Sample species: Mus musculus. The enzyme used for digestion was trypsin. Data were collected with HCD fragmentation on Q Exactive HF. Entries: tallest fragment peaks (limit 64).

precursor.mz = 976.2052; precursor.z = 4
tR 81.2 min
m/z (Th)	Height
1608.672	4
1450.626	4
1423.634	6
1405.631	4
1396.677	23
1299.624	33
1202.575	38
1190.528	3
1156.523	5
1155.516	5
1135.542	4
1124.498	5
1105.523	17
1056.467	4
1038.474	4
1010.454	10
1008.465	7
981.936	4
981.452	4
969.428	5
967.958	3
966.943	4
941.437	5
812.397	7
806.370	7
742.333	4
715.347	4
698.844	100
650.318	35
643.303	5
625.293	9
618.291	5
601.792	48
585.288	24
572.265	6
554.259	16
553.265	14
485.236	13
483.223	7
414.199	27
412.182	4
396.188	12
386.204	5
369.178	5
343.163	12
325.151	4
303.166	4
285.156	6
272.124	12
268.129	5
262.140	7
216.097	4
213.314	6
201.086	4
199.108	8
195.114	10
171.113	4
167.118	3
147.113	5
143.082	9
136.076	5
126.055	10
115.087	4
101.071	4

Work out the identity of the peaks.
147.11 y1 | 262.14 y2 | 585.29 y5 | 1008.47 y8 | 1105.52 y9 | 553.27 y9++ | 1202.58 y10 | 601.79 y10++ | 1299.62 y11 | 650.32 y11++ | 1396.68 y12 | 698.84 y12++ | 143.08 b2 | 272.12 b3 | 343.16 b4 | 414.20 b5 | 485.24 b6 | 572.27 b7 | 643.30 b8 | 806.37 b9 | 969.43 b10 | 981.45 b19++ | 325.15 b4-H2O | 396.19 b5-H2O | 554.26 b7-H2O | 625.29 b8-H2O | 115.09 a2 | 386.20 a5 | 941.44 a10 | 167.12 internal-PP-CO | 171.11 internal-PT-CO | 195.11 internal-PP | 199.11 internal-PT | 201.09 internal-AE | 216.10 internal-SQ | 618.29 internal-PPPYY | 715.35 internal-PPPPYY | 742.33 internal-PHNVYM | 101.07 Imm-Q | 136.08 Imm-Y

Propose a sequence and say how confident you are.
AAEAAASAYYNPGNPHNVYMPTSQPPPPPYYPPEDK
Probability: 99%

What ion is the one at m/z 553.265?
The peak at m/z 553.265 belongs to y9++, i.e. the last 9 residues (PPYYPPEDK), charge 2+.

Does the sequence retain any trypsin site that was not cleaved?
The peptide contains none.

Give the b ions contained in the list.
b2, b3, b4, b5, b6, b7, b8, b9, b10 and b19.